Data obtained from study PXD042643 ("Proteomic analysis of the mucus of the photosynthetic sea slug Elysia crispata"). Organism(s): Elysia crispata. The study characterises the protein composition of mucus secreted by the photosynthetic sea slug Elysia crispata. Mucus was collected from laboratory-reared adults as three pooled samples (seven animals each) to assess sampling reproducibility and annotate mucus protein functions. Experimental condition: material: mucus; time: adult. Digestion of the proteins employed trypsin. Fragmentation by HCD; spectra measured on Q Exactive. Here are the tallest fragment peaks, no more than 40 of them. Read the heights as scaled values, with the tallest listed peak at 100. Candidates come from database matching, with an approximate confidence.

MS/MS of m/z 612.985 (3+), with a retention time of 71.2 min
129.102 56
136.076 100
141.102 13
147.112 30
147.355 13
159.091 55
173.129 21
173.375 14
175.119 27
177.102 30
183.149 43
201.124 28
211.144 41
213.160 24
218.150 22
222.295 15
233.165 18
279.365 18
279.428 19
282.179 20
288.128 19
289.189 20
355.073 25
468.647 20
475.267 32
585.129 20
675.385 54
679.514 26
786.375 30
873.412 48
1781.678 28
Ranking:
- LVIQDTYDDVSLWAAK (0.90)
Molecular formula: C84H129N19O27
Monoisotopic mass: 1835.9305 Da
Explained intensity: 45%
Source protein: Glucosamine-6-phosphate isomerase (RRG08_039607, A0AAE1DZS0)
Protein's organism: Elysia crispata
Residues whose order the peaks leave open: L1-V2, I3-V10, S11-L12
Peaks accounted for: 136.076 imm Y; 129.102 y1-H2O; 159.091 imm W; 675.385 y6; 475.267 y4; 147.112 y1; 201.124 y2-NH3; 213.160 b2; 218.150 y2; 289.189 y3